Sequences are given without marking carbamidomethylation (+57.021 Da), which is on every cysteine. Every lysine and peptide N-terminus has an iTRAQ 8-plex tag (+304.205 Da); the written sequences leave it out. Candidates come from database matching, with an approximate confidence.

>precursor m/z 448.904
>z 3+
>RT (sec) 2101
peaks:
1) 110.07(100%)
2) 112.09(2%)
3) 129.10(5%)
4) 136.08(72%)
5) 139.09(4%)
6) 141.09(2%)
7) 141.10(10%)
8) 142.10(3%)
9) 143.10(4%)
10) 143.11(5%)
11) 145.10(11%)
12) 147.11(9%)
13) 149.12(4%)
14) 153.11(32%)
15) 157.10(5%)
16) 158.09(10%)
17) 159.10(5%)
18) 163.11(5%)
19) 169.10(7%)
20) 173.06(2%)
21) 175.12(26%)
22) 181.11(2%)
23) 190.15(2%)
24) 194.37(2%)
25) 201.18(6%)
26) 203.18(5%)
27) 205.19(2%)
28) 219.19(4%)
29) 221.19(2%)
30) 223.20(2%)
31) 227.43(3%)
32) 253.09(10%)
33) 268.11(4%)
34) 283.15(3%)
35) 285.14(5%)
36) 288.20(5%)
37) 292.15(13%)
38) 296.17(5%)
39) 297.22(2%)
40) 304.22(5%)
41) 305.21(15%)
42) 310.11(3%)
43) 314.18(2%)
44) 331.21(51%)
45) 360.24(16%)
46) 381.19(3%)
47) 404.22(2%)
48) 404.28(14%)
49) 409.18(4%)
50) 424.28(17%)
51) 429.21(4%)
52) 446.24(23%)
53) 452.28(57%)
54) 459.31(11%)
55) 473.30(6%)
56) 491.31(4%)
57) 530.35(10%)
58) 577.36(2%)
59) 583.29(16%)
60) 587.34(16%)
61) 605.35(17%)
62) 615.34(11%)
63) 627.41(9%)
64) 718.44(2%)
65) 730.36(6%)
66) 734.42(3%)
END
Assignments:
- 175.12: y1 +R
- 331.21: y3 +GV
- 446.24: y4 +D
- 583.29: y5 +H
- 292.15: y5++
- 730.36: y6 +F
- 452.28: b1 +F
- 615.34: b2 +Y
- 158.09: y1-NH3
- 314.18: y3-NH3
- 429.21: y4-NH3
- 283.15: y5-H2O++
- 424.28: a1
- 587.34: a2
- 734.42: a3
- 129.10: internal-GV-CO
- 157.10: internal-GV
- 173.06: internal-DG
- 253.09: internal-HD
- 285.14: internal-FH
- 310.11: internal-HDG
- 409.18: internal-HDGV
- 110.07: imm H
- 112.09: imm R-NH3
- 136.08: imm Y
Rank 1: FYFHDGVR (0.99)
Modifications: only the fixed ones
Chemical formula: C57[13C]7H89N16[15N]O15
Intensity explained: 64%
Backbone bonds with an ion: 6 of 7
Species: Capra hircus
Neutral mass: 1343.690 Da

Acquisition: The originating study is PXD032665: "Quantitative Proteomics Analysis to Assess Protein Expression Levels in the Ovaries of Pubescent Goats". Biological source: Capra hircus. Sample conditions: strain: Anhui white goat; material: ovary; itraq mix: prepubertal and pubertal ovaries. Digestion protease: trypsin. Data were collected on Q Exactive HF.